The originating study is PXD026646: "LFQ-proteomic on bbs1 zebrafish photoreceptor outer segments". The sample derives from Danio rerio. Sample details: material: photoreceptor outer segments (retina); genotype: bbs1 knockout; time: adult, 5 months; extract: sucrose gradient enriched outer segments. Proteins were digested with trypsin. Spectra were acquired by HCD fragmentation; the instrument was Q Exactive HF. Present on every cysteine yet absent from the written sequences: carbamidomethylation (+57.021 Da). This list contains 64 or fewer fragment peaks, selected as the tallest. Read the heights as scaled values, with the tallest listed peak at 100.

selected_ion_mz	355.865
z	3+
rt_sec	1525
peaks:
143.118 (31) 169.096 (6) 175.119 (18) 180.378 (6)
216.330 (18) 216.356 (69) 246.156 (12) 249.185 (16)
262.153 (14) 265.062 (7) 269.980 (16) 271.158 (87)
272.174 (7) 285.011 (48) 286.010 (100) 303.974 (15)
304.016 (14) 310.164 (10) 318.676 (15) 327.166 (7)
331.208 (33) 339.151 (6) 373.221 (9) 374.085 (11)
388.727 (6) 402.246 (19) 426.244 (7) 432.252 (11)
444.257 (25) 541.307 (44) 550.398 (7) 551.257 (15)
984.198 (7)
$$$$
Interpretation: AVHENLAGVR (0.90)
Mods: none | Elemental formula: C45H76N16O14 | Calculated monoisotopic mass: 1064.5727 Da | Backbone bonds with an ion: 4 of 9 | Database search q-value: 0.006 | Organism: Danio rerio
Annotated peaks:
175.119 y1 +R
331.208 y3 +GV
402.246 y4 +A
551.257 b5
143.118 a2